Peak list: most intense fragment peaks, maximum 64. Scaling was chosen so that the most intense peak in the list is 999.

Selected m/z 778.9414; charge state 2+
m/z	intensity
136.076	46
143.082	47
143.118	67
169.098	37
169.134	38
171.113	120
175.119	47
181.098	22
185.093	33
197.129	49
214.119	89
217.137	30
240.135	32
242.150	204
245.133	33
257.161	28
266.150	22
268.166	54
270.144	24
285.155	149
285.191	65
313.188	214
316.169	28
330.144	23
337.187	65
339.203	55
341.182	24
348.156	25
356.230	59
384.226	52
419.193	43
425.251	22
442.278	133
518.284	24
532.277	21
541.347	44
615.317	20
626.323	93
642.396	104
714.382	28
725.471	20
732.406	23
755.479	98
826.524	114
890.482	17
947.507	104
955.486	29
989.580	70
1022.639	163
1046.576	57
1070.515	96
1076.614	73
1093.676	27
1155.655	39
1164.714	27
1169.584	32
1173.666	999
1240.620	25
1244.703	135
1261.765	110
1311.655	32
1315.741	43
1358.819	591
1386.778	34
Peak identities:
  175.119 y1
  442.278 y4
  541.347 y5
  642.396 y6
  755.479 y7
  826.524 y8
  989.580 y9
  1076.614 y10
  1173.666 y11
  1244.703 y12
  1315.741 y13
  1386.778 y14
  171.113 b2
  242.150 b3
  313.188 b4
  384.226 b5
  425.251 y4-NH3
  1155.655 y11-H2O
  143.118 a2
  285.191 a4
  356.230 a5
  143.082 AA internal
  169.098 AP internal
  169.134 VP-CO internal
  185.093 PS internal
  197.129 VP internal
  214.119 AAA internal
  240.135 AAP internal
  268.166 PVA internal
  330.144 PSY-H2O internal
  348.156 PSY internal
  419.193 APSY internal
  532.277 PSYAL internal
  136.076 immonium Y
Call: AVAAAPSYALTVPVAR (0.99)
Mods: none; Chemical formula: C71H117N19O20; Calculated monoisotopic mass: 1555.8722 Da; Matched intensity: 62%; Cleavages seen: 12 of 15; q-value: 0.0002; Protein match: ATP-grasp domain-containing protein (SRIMR7_39975, A0ABY3ZES8); Order taken from the database: A1-V2, P13-A15

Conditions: The analysed material came from Streptomyces rimosus subsp. rimosus. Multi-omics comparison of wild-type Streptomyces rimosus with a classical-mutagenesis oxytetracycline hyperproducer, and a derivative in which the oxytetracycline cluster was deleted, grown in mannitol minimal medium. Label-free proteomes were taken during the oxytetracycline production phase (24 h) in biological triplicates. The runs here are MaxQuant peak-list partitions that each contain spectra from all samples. Conditions of this sample: material: cells. Protease used: trypsin. Spectrometer: Q Exactive HF. Multiply charged fragments may be listed at their singly charged m/z, since the data were charge-deconvoluted.